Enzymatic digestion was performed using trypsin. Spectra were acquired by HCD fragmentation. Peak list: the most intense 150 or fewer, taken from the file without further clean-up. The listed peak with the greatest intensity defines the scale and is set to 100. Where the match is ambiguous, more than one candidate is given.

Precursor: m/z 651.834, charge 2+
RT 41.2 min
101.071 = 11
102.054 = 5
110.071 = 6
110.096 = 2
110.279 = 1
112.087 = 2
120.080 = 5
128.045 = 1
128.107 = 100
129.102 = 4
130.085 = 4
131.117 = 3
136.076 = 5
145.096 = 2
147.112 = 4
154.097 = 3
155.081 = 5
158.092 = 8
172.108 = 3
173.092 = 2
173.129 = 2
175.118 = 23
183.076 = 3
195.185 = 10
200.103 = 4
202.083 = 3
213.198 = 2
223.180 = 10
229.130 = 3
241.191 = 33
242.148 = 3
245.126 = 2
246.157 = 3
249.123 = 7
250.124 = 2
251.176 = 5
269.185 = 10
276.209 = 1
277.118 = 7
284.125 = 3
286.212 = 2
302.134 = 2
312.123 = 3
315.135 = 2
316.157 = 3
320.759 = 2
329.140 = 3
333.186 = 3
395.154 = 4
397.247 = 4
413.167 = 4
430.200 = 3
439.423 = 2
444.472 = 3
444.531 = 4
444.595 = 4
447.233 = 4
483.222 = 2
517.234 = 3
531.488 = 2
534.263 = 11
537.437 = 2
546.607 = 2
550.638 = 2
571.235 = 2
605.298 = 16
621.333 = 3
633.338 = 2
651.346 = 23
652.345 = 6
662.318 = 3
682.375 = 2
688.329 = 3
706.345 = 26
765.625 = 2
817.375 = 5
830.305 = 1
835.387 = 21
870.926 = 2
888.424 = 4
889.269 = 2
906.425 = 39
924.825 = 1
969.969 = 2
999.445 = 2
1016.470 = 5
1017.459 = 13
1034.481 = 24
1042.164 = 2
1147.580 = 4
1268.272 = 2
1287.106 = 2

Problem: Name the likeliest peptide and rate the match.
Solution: [+42.0106]-LLQAETASNSAR
Est. probability: 0.99
Other possibilities: -

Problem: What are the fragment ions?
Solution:
- a1, 128.107
- y9, 906.425
- a2, 241.191
- y7, 706.345
- y10, 1034.481
- y1, 175.118
- y8, 835.387
- y6, 605.298
- y10-NH3, 1017.459
- imm Q, 101.071
- y5, 534.263
- b2, 269.185
- y1-NH3, 158.092
- y8-H2O, 817.375
- imm E, 102.054
- int. TA-H2O, 155.081
- b2-H2O, 251.176
- y10-H2O, 1016.470
- int. QA, 200.103
- y4, 447.233
- b3, 397.247
- y9-H2O, 888.424
- int. AET-H2O, 284.125
- y2, 246.157
- y2-NH3, 229.130
- y3, 333.186
- y4-NH3, 430.200
- int. SN, 202.083
- y5-NH3, 517.234
- int. QA-CO, 172.108
- y3-NH3, 316.157
- int. LQ, 242.148
- y7-H2O, 688.329
- int. TA, 173.092
- imm R-NH3, 112.087
- int. TA-CO, 145.096
- int. AET, 302.134

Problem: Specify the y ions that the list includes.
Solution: y1, y2, y3, y4, y5, y6, y7, y8, y9 and y10.

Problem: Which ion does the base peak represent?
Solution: Ion a1 is the peak at m/z 128.107: the first residue (L), charge 1+, minus CO.

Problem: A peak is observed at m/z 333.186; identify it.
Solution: That's y3 at m/z 333.186, in other words the last 3 residues (SAR), charge 1+.

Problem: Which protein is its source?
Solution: Nuclear mitotic apparatus protein 1 (NUMA1, Q14980), residues 1271 to 1282.